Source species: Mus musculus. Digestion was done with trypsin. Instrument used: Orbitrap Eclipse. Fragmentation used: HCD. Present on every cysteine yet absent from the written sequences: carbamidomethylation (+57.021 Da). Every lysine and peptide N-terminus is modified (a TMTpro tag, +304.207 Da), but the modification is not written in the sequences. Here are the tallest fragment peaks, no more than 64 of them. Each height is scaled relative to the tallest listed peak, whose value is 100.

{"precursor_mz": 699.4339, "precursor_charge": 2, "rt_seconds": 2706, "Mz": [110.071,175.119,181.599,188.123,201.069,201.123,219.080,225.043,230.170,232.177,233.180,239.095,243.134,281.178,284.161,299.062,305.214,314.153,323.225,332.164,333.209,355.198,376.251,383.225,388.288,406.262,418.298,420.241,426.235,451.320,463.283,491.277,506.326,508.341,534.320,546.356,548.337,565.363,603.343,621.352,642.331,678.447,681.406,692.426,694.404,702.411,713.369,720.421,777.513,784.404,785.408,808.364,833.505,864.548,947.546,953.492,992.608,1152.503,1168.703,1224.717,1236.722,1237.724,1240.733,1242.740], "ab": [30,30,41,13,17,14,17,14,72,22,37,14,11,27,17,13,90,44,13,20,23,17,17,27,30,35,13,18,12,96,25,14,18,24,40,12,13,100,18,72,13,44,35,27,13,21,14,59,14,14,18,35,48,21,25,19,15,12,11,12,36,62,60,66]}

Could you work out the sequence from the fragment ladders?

The neutral mass of the precursor (m/z 699.4339, 2+) is 1396.853 Da.

From a start of water plus a proton (19.018), the y ions read from the C-terminal end:
y1 451.320: +432.302 = K(+304.21)
y2 565.363: +114.043 = N
y3 678.447: +113.084 = L/I
y4 777.513: +99.066 = V
y5 864.548: +87.035 = S
y 992.608: +128.060 = possibly Q, or A + G
From the final y ion to the whole peptide (MH+): 405.25 = T with the terminal +304.21

b ions read from the N-terminal end; the starting point is a proton (1.007):
b1 406.262: +405.255 = T with the terminal +304.21
b2 463.283: +57.021 = G
b3 534.320: +71.037 = A
b4 621.352: +87.032 = S
b5 720.421: +99.069 = V
b6 833.505: +113.084 = L/I
b7 947.546: +114.041 = N
Spacing between the final b ion and MH+ minus water: 432.30 = K(+304.21)

With a calculated mass of 1396.854 Da, TGASVLNK is the matched peptide. Caveat: nothing in these steps tells L from I.

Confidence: 0.99
Annotation:
m/z 565.363: y2
m/z 451.320: y1
m/z 305.214: cleaved tag
m/z 621.352: b4
m/z 720.421: b5
m/z 833.505: b6
m/z 678.447: y3
m/z 534.320: b3
m/z 406.262: b1
m/z 692.426: a5
m/z 947.546: b7
m/z 463.283: b2
m/z 864.548: y5
m/z 702.411: b5-18
m/z 603.343: b4-18
m/z 506.326: a3
m/z 992.608: y7
m/z 777.513: y4
m/z 548.337: y2-17